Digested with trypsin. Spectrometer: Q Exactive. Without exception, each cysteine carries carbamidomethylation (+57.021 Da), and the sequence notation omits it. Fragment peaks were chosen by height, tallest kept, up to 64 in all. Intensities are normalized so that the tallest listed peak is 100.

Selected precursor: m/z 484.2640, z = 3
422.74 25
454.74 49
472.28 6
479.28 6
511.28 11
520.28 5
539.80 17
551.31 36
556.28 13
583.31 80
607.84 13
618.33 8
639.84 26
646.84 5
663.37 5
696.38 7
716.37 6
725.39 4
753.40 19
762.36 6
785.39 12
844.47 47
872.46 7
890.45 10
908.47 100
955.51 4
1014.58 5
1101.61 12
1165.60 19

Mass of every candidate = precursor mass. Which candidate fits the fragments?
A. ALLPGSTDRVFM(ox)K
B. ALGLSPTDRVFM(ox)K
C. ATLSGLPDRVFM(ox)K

Result: C, ATLSGLPDRVFM(ox)K.

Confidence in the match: 0.99
Assigned peaks:
mz,ion
422.74,y7-CH4SO++
454.74,y7++
511.28,y8++
539.80,y9++
551.31,y10-CH4SO++
583.31,y10++
639.84,y11++
696.38,y5
762.36,int PDRVFM(ox)
844.47,y7-CH4SO
890.45,y7-H2O
908.47,y7
1014.58,y9-CH4SO
1101.61,y10-CH4SO
1165.60,y10